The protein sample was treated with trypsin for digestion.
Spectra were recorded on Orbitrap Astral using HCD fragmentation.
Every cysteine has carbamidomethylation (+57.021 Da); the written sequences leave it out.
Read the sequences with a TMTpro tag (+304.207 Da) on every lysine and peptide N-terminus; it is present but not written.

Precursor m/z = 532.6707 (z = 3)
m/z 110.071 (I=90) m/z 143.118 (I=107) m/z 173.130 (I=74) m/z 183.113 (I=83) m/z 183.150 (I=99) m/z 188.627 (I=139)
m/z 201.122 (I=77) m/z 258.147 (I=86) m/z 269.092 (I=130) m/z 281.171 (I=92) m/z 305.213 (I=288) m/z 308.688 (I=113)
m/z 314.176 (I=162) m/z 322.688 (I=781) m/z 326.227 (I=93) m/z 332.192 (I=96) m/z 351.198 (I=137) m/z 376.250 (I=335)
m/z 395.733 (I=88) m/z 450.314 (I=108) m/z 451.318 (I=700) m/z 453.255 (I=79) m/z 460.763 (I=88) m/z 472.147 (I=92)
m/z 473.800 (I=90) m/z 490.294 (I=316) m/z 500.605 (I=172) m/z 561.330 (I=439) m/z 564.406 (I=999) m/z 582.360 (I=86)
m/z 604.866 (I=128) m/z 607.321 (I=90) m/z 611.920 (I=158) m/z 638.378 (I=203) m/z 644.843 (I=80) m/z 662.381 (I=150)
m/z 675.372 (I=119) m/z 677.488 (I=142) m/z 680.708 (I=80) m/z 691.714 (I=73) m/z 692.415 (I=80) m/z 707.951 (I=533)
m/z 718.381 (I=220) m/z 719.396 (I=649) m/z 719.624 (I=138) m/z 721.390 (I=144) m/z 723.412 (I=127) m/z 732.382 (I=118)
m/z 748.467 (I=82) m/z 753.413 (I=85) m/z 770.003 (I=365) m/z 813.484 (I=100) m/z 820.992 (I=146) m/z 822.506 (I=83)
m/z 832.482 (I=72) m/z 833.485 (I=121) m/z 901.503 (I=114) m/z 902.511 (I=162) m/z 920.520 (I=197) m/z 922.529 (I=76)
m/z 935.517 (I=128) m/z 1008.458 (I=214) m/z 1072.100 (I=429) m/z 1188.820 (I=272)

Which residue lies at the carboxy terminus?
Lysine, written K.

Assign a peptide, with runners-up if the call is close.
{"ANATGISLIK": "very high"}

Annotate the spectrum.
305.21  cleaved tag
376.25  b1
451.32  y1
490.29  b2
561.33  b3
564.41  y2
662.38  b4
677.49  y3
719.40  b5
832.48  b6
901.50  b7-H2O

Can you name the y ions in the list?
y1, y2 and y3.

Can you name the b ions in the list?
b1, b2, b3, b4, b5 and b6.